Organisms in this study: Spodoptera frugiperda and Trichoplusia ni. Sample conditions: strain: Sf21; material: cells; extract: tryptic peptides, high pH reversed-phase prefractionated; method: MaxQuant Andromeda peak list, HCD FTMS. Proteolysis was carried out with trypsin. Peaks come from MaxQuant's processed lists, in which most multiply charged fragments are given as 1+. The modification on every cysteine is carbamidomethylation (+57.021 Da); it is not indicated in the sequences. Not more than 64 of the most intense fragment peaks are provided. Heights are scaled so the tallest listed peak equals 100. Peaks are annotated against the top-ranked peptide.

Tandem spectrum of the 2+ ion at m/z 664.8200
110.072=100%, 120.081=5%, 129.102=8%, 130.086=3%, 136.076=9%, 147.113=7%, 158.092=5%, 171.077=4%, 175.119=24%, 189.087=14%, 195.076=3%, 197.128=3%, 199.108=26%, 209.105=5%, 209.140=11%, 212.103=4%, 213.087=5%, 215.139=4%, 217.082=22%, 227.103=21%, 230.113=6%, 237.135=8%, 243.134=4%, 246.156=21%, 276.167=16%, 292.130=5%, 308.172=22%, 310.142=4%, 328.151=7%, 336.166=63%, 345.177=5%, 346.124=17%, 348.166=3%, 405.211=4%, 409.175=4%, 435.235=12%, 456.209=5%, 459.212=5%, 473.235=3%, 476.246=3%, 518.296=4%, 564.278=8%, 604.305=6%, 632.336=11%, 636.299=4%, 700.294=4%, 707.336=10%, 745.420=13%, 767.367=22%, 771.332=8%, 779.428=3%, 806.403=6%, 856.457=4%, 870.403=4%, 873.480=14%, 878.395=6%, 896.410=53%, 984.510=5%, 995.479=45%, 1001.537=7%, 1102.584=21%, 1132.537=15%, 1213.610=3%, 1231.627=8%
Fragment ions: 175.119 y1+ | 276.167 y2+ | 779.428 y7+ | 346.124 b3+ | 158.092 y1-NH3+ | 213.087 b2-H2O+ | 120.081 imm F
Matches:
1) ETDGFTTTTVTR, probability 90%
Modified residues: none
Monoisotopic mass: 1327.6256 Da
Precursor error: -0.1 ppm
Explained intensity: 10%
Bond coverage: 4 of 11
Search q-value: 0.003
Observed mass: 1327.625 Da
Order not shown by the fragments: E1-D3, G4-F5, T6-V10